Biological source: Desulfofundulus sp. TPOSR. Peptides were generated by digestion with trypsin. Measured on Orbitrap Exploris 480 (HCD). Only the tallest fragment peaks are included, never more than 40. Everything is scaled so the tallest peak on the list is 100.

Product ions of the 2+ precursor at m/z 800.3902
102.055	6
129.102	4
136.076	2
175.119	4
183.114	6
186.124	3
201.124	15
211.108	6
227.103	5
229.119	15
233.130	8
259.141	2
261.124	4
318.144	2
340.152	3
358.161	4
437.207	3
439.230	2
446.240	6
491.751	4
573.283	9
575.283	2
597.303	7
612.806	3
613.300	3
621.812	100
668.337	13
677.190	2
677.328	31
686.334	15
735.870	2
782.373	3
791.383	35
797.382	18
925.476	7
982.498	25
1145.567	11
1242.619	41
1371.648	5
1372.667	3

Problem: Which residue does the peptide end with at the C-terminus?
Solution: Arginine [R].

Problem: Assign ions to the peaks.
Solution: 102.06 (a1), 136.08 (imm. Y), 175.12 (y1), 186.12 (int(GK)), 201.12 (a2), 211.11 (b2-H2O), 227.10 (int(EP)), 229.12 (b2), 233.13 (int(PY-CO)), 259.14 (y2-NH3), 261.12 (int(PY)), 318.14 (int(PYG)), 340.15 (b3-H2O), 358.16 (b3), 437.21 (b4-H2O), 439.23 (y3), 446.24 (int(PYGK)), 491.75 (y9++), 573.28 (y10++), 575.28 (int(PYGKE)), 597.30 (y5), 612.81 (y11-H2O++), 613.30 (y11-NH3++), 621.81 (y11++), 668.34 (y6), 677.33 (y12-H2O++), 686.33 (y12++), 735.87 (y13++), 791.38 (prec-H2O++), 797.38 (y7), 925.48 (y8), 982.50 (y9), 1145.57 (y10), 1242.62 (y11), 1371.65 (y12)

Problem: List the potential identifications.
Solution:
  EVEPYGKEASAYTR | 99%

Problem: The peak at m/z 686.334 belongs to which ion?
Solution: m/z 686.334 is assigned as y12++, that is, the last 12 residues (EPYGKEASAYTR), charge 2+.